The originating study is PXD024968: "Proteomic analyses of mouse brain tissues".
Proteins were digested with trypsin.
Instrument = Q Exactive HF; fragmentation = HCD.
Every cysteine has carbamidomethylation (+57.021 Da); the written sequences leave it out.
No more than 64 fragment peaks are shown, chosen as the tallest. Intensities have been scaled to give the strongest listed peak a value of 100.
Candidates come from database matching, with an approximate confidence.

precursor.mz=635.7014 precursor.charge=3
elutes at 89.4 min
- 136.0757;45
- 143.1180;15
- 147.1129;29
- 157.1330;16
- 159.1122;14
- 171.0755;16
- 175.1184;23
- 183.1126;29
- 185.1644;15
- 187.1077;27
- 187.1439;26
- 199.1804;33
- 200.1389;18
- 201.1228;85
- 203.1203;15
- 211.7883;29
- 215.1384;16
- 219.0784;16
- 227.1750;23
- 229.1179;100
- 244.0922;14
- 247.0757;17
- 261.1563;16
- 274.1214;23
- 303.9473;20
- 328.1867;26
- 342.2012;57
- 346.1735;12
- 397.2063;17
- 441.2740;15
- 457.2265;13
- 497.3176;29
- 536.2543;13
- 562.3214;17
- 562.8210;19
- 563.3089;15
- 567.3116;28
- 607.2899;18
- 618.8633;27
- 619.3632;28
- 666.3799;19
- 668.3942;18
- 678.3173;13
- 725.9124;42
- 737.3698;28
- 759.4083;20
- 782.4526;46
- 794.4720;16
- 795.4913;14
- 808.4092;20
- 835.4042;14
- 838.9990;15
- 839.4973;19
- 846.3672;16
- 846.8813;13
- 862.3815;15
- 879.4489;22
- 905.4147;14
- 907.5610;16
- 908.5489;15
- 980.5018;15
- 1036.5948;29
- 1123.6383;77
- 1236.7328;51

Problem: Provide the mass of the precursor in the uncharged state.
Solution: First m/z − 1.00728, then × 3: 1904.082 Da.

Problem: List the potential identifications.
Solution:
#1 LDILDVLSEIKVGISYK [0.99]

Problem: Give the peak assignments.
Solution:
y1	147.1129
y3	397.2063
y5	567.3116
y6	666.3799
y7	794.4720
y8	907.5610
y9	1036.5948
y10	1123.6383
y10²⁺	562.3214
y11	1236.7328
y11²⁺	618.8633
y12²⁺	668.3942
y13²⁺	725.9124
y15²⁺	838.9990
b2	229.1179
b3	342.2012
b7	782.4526
a2	201.1228
internal IL-CO	199.1804
internal IL	227.1750
internal LDV	328.1867
internal DILD	457.2265
Imm-Y	136.0757
y10²⁺ 13C	562.8210
y11²⁺ 13C	619.3632
y15²⁺ 13C	839.4973

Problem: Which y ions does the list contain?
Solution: y1, y3, y5, y6, y7, y8, y9, y10, y11, y12, y13 and y15.

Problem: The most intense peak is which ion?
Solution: The peak at m/z 229.1179 is the ion b2, which here means the first 2 residues (LD), charge 1+.

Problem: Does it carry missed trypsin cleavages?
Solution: Yes, 1: after K11.

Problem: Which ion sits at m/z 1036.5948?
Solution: Assignment for m/z 1036.5948: y9, i.e. the last 9 residues (EIKVGISYK), charge 1+.